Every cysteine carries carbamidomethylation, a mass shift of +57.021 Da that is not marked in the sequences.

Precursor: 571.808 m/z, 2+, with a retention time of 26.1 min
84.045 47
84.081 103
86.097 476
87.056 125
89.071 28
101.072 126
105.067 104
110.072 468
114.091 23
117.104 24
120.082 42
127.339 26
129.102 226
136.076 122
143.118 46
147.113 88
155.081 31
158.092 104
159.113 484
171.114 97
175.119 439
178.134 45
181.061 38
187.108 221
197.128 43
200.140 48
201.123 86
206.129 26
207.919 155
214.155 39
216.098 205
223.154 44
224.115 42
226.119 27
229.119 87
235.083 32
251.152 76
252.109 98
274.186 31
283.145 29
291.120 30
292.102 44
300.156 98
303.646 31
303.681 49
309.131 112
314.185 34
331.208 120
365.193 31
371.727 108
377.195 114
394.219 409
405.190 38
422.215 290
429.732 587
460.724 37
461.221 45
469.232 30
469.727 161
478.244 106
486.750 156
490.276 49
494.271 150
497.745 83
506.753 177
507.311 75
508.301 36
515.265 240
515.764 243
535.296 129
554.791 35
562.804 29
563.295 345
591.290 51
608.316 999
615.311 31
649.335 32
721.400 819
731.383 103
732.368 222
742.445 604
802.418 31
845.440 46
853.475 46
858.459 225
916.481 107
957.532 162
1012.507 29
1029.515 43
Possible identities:
#1 LGNHINYGVR	0.99
Modified residues: none
Chemical formula: C50H79N17O14
Calculated monoisotopic mass: 1141.5992 Da
Matched intensity: 61%
Bond coverage: 9 of 9
Neutral mass: 1141.601 Da
Order not fixed by the main ion series: none
Matched peaks: 86.10 Imm-L/I; 87.06 Imm-N; 110.07 Imm-H; 136.08 Imm-Y; 143.12 a2; 158.09 y1-NH3; 171.11 b2; 175.12 y1; 223.15 HI-CO internal; 224.12 NH-CO internal; 251.15 HI internal; 252.11 NH internal; 274.19 y2; 309.13 GNH internal; 314.19 y3-NH3; 331.21 y3; 365.19 NHI internal; 394.22 a4; 405.19 b4-NH3; 422.22 b4; 429.73 y7++; 478.24 y8-NH3++; 486.75 y8++; 494.27 y4; 506.75 y9-NH3++; 515.27 y9++; 515.76 y9++ iso1; 535.30 b5; 562.80 p-H2O++; 563.30 p-NH3++; 591.29 y5-NH3; 608.32 y5; 649.34 b6; 721.40 y6; 858.46 y7; 1012.51 y9-NH3; 1029.52 y9

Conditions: Sample species: Burkholderia sp. H5.7(2011). The sample: strain: SRS-46; genome: SAMN08567954; material: cells; treatment: uranyl nitrate; dose: 1000 µM uranium; time: 1 day; medium: 4 M medium with 0.04% yeast extract. The digesting enzyme was trypsin. MS instrument: Q Exactive.